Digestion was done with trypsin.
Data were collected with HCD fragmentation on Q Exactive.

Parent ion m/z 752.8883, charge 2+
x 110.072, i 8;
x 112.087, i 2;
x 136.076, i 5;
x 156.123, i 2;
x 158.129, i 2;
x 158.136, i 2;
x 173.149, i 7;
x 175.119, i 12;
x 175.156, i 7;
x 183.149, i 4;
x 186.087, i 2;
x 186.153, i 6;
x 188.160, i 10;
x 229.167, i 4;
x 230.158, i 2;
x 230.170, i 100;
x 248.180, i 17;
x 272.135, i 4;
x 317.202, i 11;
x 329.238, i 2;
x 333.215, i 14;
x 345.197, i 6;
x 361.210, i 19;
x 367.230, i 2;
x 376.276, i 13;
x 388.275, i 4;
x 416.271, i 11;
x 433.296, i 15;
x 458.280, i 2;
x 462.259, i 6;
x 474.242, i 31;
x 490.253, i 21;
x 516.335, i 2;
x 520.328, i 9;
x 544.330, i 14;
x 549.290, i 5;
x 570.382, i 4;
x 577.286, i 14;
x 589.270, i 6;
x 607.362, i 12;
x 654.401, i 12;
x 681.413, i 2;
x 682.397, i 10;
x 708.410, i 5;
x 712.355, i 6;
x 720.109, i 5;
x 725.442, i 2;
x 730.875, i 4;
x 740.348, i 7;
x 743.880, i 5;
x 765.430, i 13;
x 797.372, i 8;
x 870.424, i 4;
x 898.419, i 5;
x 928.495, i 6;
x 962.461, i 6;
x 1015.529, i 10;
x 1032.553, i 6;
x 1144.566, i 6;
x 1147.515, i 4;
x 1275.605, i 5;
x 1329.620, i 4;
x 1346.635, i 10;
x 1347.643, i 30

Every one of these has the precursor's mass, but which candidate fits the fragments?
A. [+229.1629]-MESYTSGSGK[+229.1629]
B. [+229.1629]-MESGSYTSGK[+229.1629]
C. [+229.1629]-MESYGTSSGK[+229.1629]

C, i.e. [+229.1629]-MESYGTSSGK[+229.1629]. The b and y ions that match come to 11 for A, 9 for B and 15 for C.

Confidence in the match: firm
Peak annotations: cleaved tag = 230.17 | b2 = 490.25 | b1 = 361.21 | y2 = 433.30 | b3 = 577.29 | a1 = 333.22 | y1 = 376.28 | y6 = 765.43 | y4 = 607.36 | y2-NH3 = 416.27 | y8 = 1015.53 | y3 = 520.33 | b5 = 797.37 | b4 = 740.35 | a2 = 462.26 | y9 = 1144.57 | y7 = 928.50 | a4 = 712.36 | b6 = 898.42 | y5 = 708.41 | immonium Y = 136.08 | p-H2O++ = 743.88 | a3 = 549.29 | a6 = 870.42